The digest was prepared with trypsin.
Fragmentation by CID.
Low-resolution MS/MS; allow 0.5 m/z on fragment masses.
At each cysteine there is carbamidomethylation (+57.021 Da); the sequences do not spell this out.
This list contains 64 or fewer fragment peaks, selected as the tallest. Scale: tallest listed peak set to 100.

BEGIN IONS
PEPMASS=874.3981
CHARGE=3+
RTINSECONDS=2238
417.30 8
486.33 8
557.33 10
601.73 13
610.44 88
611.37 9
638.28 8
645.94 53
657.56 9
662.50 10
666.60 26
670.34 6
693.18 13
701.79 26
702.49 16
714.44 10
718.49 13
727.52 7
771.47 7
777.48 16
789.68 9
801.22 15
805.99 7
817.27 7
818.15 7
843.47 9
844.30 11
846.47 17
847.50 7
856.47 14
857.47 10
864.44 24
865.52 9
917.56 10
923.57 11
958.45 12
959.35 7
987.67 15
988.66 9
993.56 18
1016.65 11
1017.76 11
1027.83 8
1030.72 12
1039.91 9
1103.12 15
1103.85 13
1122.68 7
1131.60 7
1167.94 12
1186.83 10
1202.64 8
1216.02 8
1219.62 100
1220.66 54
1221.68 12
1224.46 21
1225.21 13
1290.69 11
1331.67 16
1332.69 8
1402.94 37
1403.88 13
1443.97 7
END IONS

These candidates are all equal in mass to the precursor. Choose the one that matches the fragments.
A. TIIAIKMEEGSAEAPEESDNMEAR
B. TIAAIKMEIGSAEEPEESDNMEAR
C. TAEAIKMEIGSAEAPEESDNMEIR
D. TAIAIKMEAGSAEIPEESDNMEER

C
A count of matched b and y ions gives 2 for A, 5 for B, 25 for C and 4 for D.

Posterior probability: 0.99
Fragment annotation: y3 +EIR = 417.30, y5 +NM = 662.50, y6 +D = 777.48, y7 +S = 864.44, y8 +E = 993.56, y9 +E = 1122.68, y10 +P = 1219.62, y10++ = 610.44, y11 +A = 1290.69, y11++ = 645.94, y14++ +SAE = 789.68, y15++ +G = 818.15, y22++ = 1225.21, y22+++ = 817.27, b5 = 486.33, b9 = 987.67, b11 +GS = 1131.60, b13 +AE = 1331.67, b13++ = 666.60, b14 +A = 1402.94, b21++ = 1103.12, b22++ +E = 1167.94, b23++ +I = 1224.46, b7-H2O = 727.52, b8-H2O = 856.47, b13-H2O++ = 657.56, b14-H2O++ = 693.18, b16-H2O++ = 805.99, a10 = 1016.65, b12 or y10-NH3 = 1202.64, y7 iso1 = 865.52, b9 iso1 = 988.66, y10 iso1 = 1220.66, b13 iso1 = 1332.69, b14 iso1 = 1403.88